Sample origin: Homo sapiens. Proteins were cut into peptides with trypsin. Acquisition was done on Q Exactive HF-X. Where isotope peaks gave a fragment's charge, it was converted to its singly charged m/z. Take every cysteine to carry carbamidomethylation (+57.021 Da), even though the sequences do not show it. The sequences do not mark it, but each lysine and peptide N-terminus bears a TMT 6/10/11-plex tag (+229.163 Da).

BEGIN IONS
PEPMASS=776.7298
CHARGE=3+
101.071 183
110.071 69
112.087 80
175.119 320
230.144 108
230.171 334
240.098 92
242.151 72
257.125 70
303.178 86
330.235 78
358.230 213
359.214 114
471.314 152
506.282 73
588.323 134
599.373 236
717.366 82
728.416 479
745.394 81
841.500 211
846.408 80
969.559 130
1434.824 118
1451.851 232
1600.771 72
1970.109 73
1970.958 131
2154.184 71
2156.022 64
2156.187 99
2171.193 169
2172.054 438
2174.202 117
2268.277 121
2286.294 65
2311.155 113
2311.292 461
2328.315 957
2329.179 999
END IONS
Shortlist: {"QLQELQQQQEEEERQR": "99%"}
Modifications: only the fixed ones
Calculated mass: 2327.1669 Da
Intensity explained: 40%
From protein: Nitric oxide-associated protein 1 (NOA1, Q8NC60)
Organism: Homo sapiens
Measured neutral mass: 2327.168 Da
Identified fragments:
101.07: immonium Q
112.09: immonium R-NH3
175.12: y1
230.14: y3++
230.17: cleaved tag
303.18: y2
330.24: a1
358.23: b1
471.31: b2
588.32: y4
599.37: b3
717.37: y5
728.42: b4
841.50: b5
846.41: y6
969.56: b6
1600.77: y12
1970.96: y15